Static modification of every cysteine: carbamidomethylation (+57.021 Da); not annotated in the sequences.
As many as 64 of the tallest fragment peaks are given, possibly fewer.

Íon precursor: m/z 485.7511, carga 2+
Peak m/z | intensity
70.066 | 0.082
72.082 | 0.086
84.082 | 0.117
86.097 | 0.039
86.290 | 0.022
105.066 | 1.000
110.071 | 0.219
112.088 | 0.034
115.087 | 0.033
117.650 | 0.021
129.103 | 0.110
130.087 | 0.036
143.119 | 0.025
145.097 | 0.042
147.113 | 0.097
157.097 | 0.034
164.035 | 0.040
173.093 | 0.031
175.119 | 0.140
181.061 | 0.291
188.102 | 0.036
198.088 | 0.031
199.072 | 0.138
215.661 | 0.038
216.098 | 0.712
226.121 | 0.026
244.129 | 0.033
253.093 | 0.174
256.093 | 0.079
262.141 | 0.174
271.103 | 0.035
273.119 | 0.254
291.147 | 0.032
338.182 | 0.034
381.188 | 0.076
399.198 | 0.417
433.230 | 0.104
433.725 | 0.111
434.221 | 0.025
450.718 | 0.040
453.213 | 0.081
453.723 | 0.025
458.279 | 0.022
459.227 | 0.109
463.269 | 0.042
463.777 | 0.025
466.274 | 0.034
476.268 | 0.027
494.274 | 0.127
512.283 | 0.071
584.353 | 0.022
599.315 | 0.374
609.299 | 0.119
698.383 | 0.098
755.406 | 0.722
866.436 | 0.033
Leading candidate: SQGVSIHDK
Conf.: 99%
Could also be: nothing close
Molecular formula: C40H67N13O15; Calculated mass: 969.4880 Da; Precursor mass error: -0.3 ppm; Matched intensity: 65%; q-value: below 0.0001; Organism: Frankia alni; Measured neutral mass: 969.488 Da
Fragment matches: {"72.082": "V immonium", "84.082": "K-NH3 immonium", "86.097": "L/I immonium", "110.071": "H immonium", "129.103": "y1-H2O", "130.087": "y1-NH3", "147.113": "y1", "157.097": "int(GV)", "188.102": "a2", "198.088": "b2-H2O", "199.072": "b2-NH3", "216.098": "b2", "244.129": "y2-H2O", "253.093": "int(HD)", "256.093": "b3-NH3", "262.141": "y2", "273.119": "b3", "338.182": "int(SIH)", "381.188": "y3-H2O", "399.198": "y3", "433.230": "y8-H2O²⁺", "433.725": "y8-NH3²⁺", "494.274": "y4-H2O", "512.283": "y4", "599.315": "y5", "698.383": "y6", "755.406": "y7", "866.436": "y8-NH3"}

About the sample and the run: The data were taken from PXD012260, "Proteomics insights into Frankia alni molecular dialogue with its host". Sample from Frankia alni ACN14a. Conditions of this sample: strain: ACN14a. Proteins were cut into peptides with trypsin. MS instrument: Q Exactive.